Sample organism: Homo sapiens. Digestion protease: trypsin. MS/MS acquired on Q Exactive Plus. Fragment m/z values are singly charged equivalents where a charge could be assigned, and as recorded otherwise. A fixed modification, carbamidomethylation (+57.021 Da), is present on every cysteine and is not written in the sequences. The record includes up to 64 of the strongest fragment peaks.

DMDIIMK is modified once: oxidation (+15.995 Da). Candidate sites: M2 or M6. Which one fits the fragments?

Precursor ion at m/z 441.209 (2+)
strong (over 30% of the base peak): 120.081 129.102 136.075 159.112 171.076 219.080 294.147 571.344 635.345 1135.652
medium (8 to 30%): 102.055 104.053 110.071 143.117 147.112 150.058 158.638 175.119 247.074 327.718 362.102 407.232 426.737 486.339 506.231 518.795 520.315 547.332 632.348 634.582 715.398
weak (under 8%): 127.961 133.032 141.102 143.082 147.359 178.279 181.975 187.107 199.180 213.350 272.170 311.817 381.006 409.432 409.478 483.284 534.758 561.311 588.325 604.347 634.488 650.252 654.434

Localized to M6: DMDIIM(+15.99)K. The observation of y2 at 294.147, b3 at 362.102 and y5 at 635.345 is consistent with M6 and inconsistent with M2.

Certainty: 0.99
Fragment matches: 147.11 = y1 | 294.15 = y2 | 407.23 = y3 | 520.32 = y4 | 635.35 = y5 | 247.07 = b2 | 362.10 = b3 | 129.10 = y1-H2O | 571.34 = y5-CH4SO | 219.08 = a2 | 104.05 = immonium M